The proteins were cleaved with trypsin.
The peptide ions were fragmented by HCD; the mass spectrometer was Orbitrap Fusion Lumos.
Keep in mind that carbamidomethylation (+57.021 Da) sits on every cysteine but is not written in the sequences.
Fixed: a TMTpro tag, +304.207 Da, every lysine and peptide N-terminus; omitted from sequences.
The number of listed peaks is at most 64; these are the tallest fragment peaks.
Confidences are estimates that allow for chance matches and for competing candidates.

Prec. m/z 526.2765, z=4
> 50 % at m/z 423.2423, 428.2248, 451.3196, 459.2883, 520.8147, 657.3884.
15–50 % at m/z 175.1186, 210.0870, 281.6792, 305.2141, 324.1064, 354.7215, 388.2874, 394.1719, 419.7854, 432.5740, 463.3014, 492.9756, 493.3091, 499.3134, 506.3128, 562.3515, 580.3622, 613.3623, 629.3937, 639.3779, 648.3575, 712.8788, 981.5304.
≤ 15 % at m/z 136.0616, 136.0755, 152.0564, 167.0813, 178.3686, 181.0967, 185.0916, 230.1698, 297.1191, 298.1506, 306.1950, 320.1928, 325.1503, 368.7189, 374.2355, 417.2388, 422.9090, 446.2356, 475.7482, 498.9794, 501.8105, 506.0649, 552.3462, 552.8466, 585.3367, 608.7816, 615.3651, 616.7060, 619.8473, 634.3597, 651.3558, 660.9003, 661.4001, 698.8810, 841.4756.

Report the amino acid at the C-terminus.
K = lysine.

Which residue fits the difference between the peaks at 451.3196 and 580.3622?
With a residue mass of 129.0426, glutamate (E) matches the gap of 129.0426.

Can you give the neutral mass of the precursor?
The value is 2101.077 Da, the product of (m/z − 1.00728) and 4.

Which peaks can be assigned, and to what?
451.3196 -> y1 | 580.3622 -> y2 | 419.7854 -> b2++ | 463.3014 -> b3++ | 520.8147 -> b4++ | 585.3367 -> b5++ | 562.3515 -> y2-H2O | 281.6792 -> y2-H2O++ | 619.8473 -> b6-H3PO4++ | 648.3575 -> b7-H3PO4++ | 712.8788 -> b8-H3PO4++ | 305.2141 -> cleaved tag

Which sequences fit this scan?
TKSDES[Phospho]GEEK, confident

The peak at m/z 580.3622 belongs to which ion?
The peak at m/z 580.3622 is the ion y2, which here means the last 2 residues (EK), charge 1+.